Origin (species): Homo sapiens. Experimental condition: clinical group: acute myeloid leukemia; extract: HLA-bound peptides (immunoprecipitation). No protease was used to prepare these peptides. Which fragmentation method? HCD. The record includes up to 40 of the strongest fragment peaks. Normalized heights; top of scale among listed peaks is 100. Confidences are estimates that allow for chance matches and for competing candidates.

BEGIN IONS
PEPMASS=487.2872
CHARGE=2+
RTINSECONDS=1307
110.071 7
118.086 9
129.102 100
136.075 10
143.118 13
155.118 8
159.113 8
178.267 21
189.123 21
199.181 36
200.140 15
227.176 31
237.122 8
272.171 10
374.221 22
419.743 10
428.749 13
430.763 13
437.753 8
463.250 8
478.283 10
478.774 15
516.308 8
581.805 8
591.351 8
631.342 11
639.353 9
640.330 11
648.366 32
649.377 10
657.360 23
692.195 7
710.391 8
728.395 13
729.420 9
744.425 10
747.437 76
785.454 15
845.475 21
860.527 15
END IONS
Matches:
  KTLDQAKAV: 99%
Formula: C42H76N12O14 | Precursor error: -0.6 ppm | Matched intensity: 27% | Bonds covered: 7 of 8 | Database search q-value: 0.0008 | Protein's organism: Homo sapiens | Residues the ladder does not order: Q5-A6
Annotated peaks: 118.086 [y1], 189.123 [y2], 516.308 [y5], 631.342 [y6], 744.425 [y7], 845.475 [y8], 657.360 [b6], 785.454 [b7], 428.749 [b8^2], 639.353 [b6-H2O], 640.330 [b6-NH3], 419.743 [b8-H2O^2], 478.283 [precursor-H2O^2], 478.774 [precursor-NH3^2]